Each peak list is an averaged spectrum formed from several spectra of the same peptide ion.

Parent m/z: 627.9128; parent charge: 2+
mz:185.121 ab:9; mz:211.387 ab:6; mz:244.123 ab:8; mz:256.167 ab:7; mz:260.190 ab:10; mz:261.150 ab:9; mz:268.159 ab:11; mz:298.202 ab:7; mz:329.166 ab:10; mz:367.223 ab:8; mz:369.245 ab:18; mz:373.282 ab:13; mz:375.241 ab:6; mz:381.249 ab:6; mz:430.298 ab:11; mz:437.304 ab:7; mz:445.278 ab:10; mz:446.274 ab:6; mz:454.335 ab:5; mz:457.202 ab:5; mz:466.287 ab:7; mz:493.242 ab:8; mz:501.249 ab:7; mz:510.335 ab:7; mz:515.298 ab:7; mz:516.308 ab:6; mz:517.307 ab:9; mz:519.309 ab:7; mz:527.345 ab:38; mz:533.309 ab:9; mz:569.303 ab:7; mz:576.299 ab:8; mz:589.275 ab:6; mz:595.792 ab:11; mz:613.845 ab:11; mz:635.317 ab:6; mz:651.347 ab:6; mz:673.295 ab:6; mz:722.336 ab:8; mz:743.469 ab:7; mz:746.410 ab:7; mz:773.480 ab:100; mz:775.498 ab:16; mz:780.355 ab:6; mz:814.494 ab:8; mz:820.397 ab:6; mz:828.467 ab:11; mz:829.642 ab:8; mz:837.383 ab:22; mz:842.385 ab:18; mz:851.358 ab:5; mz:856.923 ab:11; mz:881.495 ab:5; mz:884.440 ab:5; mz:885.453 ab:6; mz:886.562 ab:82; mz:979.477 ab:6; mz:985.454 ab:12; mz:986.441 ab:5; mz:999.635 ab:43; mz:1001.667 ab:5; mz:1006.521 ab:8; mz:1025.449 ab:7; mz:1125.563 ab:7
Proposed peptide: AAILLFVPGILK
Reliability: 0.99
PTMs: none
Calculated mass: 1253.8111 Da
Cleavages seen: 7 of 11
What each peak is:
- 260.190: y2
- 373.282: y3
- 430.298: y4
- 527.345: y5
- 773.480: y7
- 886.562: y8
- 999.635: y9
- 256.167: b3
- 369.245: b4
- 510.335: y5-NH3
- 268.159: internal PGI
- 367.223: internal VPGI
- 381.249: internal PGIL

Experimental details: Organism: Zea mays. Which fragmentation method? CID.